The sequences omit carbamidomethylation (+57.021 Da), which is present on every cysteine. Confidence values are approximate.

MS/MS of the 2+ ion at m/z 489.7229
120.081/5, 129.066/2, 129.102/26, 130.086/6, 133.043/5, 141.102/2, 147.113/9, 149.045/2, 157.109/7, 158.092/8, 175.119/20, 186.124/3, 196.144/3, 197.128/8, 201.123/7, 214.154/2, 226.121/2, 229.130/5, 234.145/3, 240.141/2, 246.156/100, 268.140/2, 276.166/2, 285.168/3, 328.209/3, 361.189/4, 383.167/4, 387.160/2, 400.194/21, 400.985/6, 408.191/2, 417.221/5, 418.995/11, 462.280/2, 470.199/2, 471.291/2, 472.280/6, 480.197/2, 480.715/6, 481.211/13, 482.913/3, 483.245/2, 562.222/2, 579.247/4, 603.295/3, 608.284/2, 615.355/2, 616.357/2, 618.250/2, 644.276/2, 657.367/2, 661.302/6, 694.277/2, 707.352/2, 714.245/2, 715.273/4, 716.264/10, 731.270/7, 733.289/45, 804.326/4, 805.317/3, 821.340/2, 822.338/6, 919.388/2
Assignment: RQDW[Dioxidation]DAR
Est. probability: 90%
Formula: C39H59N15O15 | Monoisotopic mass: 977.4315 Da | Error: -0.3 ppm | Bonds covered: 5 of 6 | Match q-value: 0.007 | Precursor neutral mass: 977.431 Da
Annotation:
120.081/5 ?, 129.066/2 ?, 129.102/26 ?, 130.086/6 ?, 133.043/5 ?, 141.102/2 ?, 147.113/9 ?, 149.045/2 ?, 157.109/7 y1-H2O, 158.092/8 y1-NH3, 175.119/20 y1, 186.124/3 ?, 196.144/3 ?, 197.128/8 ?, 201.123/7 ?, 214.154/2 ?, 226.121/2 ?, 229.130/5 y2-NH3, 234.145/3 ?, 240.141/2 ?, 246.156/100 y2, 268.140/2 b2-NH3, 276.166/2 ?, 285.168/3 b2, 328.209/3 ?, 361.189/4 ?, 383.167/4 b3-NH3, 387.160/2 ?, 400.194/21 b3, 400.985/6 ?, 408.191/2 ?, 417.221/5 ?, 418.995/11 ?, 462.280/2 ?, 470.199/2 ?, 471.291/2 ?, 472.280/6 ?, 480.197/2 ?, 480.715/6 parent-H2O^2, 481.211/13 parent-NH3^2, 482.913/3 ?, 483.245/2 ?, 562.222/2 y4-NH3, 579.247/4 y4, 603.295/3 ?, 608.284/2 ?, 615.355/2 ?, 616.357/2 ?, 618.250/2 ?, 644.276/2 ?, 657.367/2 ?, 661.302/6 ?, 694.277/2 y5, 707.352/2 ?, 714.245/2 ?, 715.273/4 b5-H2O, 716.264/10 b5-NH3, 731.270/7 ?, 733.289/45 b5, 804.326/4 b6, 805.317/3 y6-NH3, 821.340/2 ?, 822.338/6 y6, 919.388/2 ?

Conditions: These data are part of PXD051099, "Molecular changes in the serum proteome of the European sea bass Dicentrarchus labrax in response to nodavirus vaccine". The sample analysed here came from Dicentrarchus labrax. Conditions of this sample: material: blood serum. The protease used was trypsin. Instrument: Orbitrap Exploris 480.